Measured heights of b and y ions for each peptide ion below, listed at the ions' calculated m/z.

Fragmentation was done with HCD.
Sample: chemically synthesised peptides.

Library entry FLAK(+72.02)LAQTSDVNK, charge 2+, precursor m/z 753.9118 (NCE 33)
1) 147.11,"15" [y1]
2) 261.16,"100" [y2]
3) 261.16,"100" [b2]
4) 332.20,"12" [b3]
5) 360.22,"10" [y3]
6) 473.27,"3" [b8 2+]
7) 475.25,"12" [y4]
8) 532.31,"15" [b4]
9) 562.28,"19" [y5]
10) 645.40,"4" [b5]
11) 663.33,"27" [y6]
12) 716.43,"4" [b6]
13) 791.39,"22" [y7]
14) 862.43,"86" [y8]
15) 975.51,"79" [y9]
16) 1147.60,"41" [b10]
17) 1175.63,"25" [y10]
18) 1246.66,"37" [y11]
19) 1246.67,"37" [b11]

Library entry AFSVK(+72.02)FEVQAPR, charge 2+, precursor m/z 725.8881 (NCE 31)
1) 175.12,"100" [y1]
2) 219.11,"11" [b2]
3) 272.17,"27" [y2]
4) 306.14,"13" [b3]
5) 343.21,"23" [y3]
6) 405.21,"3" [b4]
7) 441.22,"3" [b7 2+]
8) 471.27,"9" [y4]
9) 523.79,"4" [y8 2+]
10) 570.34,"10" [y5]
11) 699.38,"14" [y6]
12) 846.45,"30" [y7]
13) 881.44,"3" [b7]
14) 1046.56,"25" [y8]
15) 1108.57,"1" [b9]
16) 1145.63,"7" [y9]
17) 1232.66,"12" [y10]

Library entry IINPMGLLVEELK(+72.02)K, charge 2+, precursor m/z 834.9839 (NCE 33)
1) 147.11,"23" [y1]
2) 227.18,"70" [b2]
3) 341.22,"29" [b3]
4) 347.23,"34" [y2]
5) 438.27,"5" [b4]
6) 460.31,"17" [y3]
7) 589.36,"21" [y4]
8) 626.33,"14" [b6]
9) 664.88,"31" [y11 2+]
10) 718.40,"34" [y5]
11) 721.90,"5" [y12 2+]
12) 817.47,"48" [y6]
13) 930.55,"58" [y7]
14) 1043.63,"14" [y8]
15) 1100.66,"84" [y9]
16) 1231.70,"27" [y10]
17) 1328.75,"100" [y11]
18) 1442.79,"29" [y12]

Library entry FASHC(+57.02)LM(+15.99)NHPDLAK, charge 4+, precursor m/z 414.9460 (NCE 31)
1) 147.11,"100" [y1]
2) 166.12,"1" [y3 2+]
3) 218.15,"44" [y2]
4) 219.11,"30" [b2]
5) 222.11,"12" [b4 2+]
6) 272.16,"42" [y5 2+]
7) 306.14,"5" [b3]
8) 331.23,"45" [y3]
9) 340.69,"12" [y6 2+]
10) 352.18,"1" [y9 3+]
11) 397.71,"4" [y7 2+]
12) 443.20,"8" [b4]
13) 446.26,"21" [y4]
14) 451.21,"2" [y11 3+]
15) 471.23,"15" [y8 2+]
16) 480.54,"2" [b12 3+]
17) 504.22,"12" [b13 3+]
18) 527.77,"13" [y9 2+]
19) 543.31,"97" [y5]
20) 603.23,"3" [b5]
21) 607.79,"7" [y10 2+]
22) 680.37,"5" [y6]
23) 716.32,"3" [b6]
24) 720.31,"4" [b12 2+]
25) 794.42,"9" [y7]
26) 941.45,"5" [y8]
27) 1054.54,"2" [y9]

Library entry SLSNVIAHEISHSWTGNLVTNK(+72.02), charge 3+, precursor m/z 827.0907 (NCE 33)
1) 110.07,"55" [y1 2+]
2) 201.12,"100" [b2]
3) 288.16,"23" [b3]
4) 402.20,"28" [b4]
5) 501.27,"51" [b5]
6) 644.84,"15" [b12 2+]
7) 688.35,"16" [b13 2+]
8) 822.45,"14" [b8]
9) 951.49,"44" [b9]
10) 1064.57,"17" [b10]
11) 1104.57,"12" [y9]
12) 1151.61,"28" [b11]

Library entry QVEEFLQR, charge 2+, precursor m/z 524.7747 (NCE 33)
1) 175.12,"100" [y1]
2) 228.13,"13" [b2]
3) 303.18,"8" [y2]
4) 411.21,"13" [y6 2+]
5) 416.26,"12" [y3]
6) 486.22,"7" [b4]
7) 563.33,"25" [y4]
8) 692.37,"14" [y5]
9) 821.42,"47" [y6]
10) 920.48,"5" [y7]

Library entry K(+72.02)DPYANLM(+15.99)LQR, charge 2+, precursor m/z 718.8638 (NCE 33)
1) 175.12,"47" [y1]
2) 303.18,"14" [y2]
3) 316.15,"56" [b2]
4) 413.20,"12" [b3]
5) 416.26,"11" [y3]
6) 431.23,"8" [y7 2+]
7) 512.77,"3" [y8 2+]
8) 561.29,"57" [y9 2+]
9) 563.30,"18" [y4]
10) 647.30,"4" [b5]
11) 676.38,"4" [y5]
12) 790.42,"37" [y6]
13) 861.46,"76" [y7]
14) 1024.52,"47" [y8]
15) 1121.58,"100" [y9]
16) 1236.60,"8" [y10]

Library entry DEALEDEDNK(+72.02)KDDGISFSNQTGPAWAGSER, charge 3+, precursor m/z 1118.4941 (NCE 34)
1) 175.12,"32" [y1]
2) 245.08,"100" [b2]
3) 304.16,"8" [y2]
4) 316.11,"84" [b3]
5) 391.19,"5" [y3]
6) 429.20,"18" [b4]
7) 437.21,"3" [y8 2+]
8) 448.22,"41" [y4]
9) 519.25,"58" [y5]
10) 558.24,"5" [b5]
11) 673.27,"4" [b6]
12) 705.33,"43" [y6]
13) 776.37,"6" [y7]
14) 802.31,"4" [b7]
15) 873.42,"48" [y8]
16) 930.44,"92" [y9]
17) 1031.49,"69" [y10]
18) 1061.99,"5" [y20 2+]
19) 1159.55,"16" [y11]
20) 1231.50,"8" [b10]
21) 1273.59,"19" [y12]
22) 1360.62,"28" [y13]
23) 1474.62,"4" [b12]
24) 1507.69,"6" [y14]
25) 1594.72,"14" [y15]